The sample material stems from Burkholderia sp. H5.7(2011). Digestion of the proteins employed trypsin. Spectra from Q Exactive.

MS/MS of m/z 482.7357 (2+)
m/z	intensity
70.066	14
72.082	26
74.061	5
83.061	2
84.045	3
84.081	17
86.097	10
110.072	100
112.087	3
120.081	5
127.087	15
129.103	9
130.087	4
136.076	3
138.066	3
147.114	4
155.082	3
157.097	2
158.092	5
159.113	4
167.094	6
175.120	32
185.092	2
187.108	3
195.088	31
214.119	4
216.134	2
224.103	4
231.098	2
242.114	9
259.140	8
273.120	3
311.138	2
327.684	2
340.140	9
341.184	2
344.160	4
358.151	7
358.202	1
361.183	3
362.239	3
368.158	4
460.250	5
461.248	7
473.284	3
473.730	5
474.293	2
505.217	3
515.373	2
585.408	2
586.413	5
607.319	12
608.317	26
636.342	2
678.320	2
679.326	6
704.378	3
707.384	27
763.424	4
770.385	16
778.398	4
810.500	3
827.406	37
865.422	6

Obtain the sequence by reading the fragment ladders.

Taking the precursor at m/z 482.7357 with its charge of 2+, we get a neutral mass of 963.457 Da.

y series from the C-terminal end, starting value H2O + H+ (19.018):
y1 175.120: +156.102 = R
y(n) 361.183: +186.063 = a gap that may be W, or A + D, or E + G (this step gives no order)
y(n) 460.250: +99.067 = V
y(n) 607.319: +147.069 = F
y(n) 770.385: +163.066 = Y
y(n) 827.406: +57.021 = G
MH+ - last y ion: 137.06 = H

b series from the N-terminal end, starting value H+ (1.007):
b2 195.088: +194.081 = a gap that may be G + H (this step gives no order)
b3 358.151: +163.063 = Y
b4 505.217: +147.066 = F

Reading, N- to C-terminus: HGYFV{186.063}R (unresolved stretches are given as masses).

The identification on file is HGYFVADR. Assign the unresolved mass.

AD weighs 186.064, for the gap of 186.063.
Total: 963.456 Da calculated, 963.457 Da from the precursor.

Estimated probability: 0.99
Fragment annotation:
72.08: immonium V
110.07: immonium H
112.09: immonium R-NH3
120.08: immonium F
136.08: immonium Y
158.09: y1-NH3
167.09: a2
175.12: y1
195.09: b2
273.12: y2-NH3
311.14: int. YF
340.14: b3-H2O
344.16: y3-NH3
358.15: b3
361.18: y3
368.16: int. GYF
460.25: y4
473.73: parent-H2O(2+)
505.22: b4
607.32: y5
770.39: y6
827.41: y7